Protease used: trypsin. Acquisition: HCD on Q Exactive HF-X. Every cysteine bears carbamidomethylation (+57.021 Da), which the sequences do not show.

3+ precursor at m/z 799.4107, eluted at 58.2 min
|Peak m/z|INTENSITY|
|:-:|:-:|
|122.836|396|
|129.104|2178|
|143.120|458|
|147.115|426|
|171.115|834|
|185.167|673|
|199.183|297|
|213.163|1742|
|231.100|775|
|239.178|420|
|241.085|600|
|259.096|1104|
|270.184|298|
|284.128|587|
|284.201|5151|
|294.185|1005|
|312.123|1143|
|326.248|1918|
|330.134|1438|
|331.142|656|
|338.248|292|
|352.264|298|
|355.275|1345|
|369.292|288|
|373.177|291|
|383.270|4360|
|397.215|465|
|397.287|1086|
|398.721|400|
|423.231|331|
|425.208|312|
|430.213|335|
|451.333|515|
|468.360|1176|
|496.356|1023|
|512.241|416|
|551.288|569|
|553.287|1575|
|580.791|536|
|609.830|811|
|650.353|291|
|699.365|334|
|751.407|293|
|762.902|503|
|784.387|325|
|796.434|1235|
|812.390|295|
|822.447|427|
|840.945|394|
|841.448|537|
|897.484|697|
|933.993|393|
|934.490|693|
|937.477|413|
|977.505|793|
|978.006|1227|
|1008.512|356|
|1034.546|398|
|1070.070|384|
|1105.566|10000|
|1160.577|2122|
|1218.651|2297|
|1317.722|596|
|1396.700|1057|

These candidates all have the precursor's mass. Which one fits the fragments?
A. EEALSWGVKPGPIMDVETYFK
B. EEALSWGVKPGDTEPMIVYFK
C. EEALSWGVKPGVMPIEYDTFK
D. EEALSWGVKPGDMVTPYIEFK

Answer D: EEALSWGVKPGDMVTPYIEFK.

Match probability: 0.99
What each peak is:
- y_1-H2O+, 129.104
- y_1+, 147.115
- a_2+, 231.100
- b_2-H2O+, 241.085
- b_2+, 259.096
- y_2+, 294.185
- b_3-H2O+, 312.123
- b_3+, 330.134
- SWG internal, 331.142
- y_6++, 398.721
- y_3+, 423.231
- b_4-H2O+, 425.208
- SWGV internal, 430.213
- b_5-H2O+, 512.241
- y_13++, 762.902
- y_6+, 796.434
- y_15++, 840.945
- y_15++ M+1, 841.448
- y_7+, 897.484
- y_16++, 933.993
- y_16++ M+1, 934.490
- y_17++, 977.505
- y_17++ M+1, 978.006
- y_12+, 1396.700